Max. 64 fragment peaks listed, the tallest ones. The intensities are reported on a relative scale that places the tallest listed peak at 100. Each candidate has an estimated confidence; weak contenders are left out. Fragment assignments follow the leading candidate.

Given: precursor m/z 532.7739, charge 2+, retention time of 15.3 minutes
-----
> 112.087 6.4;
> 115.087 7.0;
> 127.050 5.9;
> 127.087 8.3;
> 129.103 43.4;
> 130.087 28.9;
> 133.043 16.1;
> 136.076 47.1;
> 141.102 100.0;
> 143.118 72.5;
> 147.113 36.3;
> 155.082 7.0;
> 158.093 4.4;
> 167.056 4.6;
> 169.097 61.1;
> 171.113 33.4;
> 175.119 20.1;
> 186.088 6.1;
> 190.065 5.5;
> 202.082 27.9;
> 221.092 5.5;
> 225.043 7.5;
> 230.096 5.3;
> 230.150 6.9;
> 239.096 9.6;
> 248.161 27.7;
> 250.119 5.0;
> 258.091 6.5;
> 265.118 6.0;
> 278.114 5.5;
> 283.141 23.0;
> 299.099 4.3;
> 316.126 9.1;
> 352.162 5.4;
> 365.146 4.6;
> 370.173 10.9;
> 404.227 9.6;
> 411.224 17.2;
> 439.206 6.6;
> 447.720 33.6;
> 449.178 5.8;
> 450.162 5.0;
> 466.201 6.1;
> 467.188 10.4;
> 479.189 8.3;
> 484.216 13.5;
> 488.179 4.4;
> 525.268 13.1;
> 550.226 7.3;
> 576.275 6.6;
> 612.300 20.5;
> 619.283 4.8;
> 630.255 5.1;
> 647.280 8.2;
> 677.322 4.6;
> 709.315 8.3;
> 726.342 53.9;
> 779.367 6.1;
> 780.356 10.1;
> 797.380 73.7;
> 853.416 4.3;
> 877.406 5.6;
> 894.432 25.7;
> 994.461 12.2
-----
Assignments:
129.103,y1-H2O
130.087,y1-NH3
136.076,imm(Y)
141.102,internal AP-CO
143.118,a2
147.113,y1
158.093,internal AN-CO
169.097,internal AP
171.113,b2
186.088,internal AN
202.082,internal NS
230.150,y2-H2O
248.161,y2
250.119,internal NY-CO
265.118,internal YT
278.114,internal NY
283.141,internal PAN
316.126,internal NSN
365.146,internal SNY
370.173,internal PANS
411.224,y3
439.206,y8-NH3++
447.720,y8++
479.189,internal NSNY
484.216,internal PANSN
525.268,y4
612.300,y5
647.280,internal PANSNY
709.315,y6-NH3
726.342,y6
779.367,y7-H2O
780.356,y7-NH3
797.380,y7
877.406,y8-NH3
894.432,y8
Candidate sequences:
1) VAPANSNYTK (99%)
Modified residues: none | Calculated mass: 1063.5298 Da | Explained intensity: 80% | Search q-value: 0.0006 | Residues whose order the peaks leave open: V1-A2

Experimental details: Enzyme: trypsin. Tandem mass spectra were obtained on Q Exactive.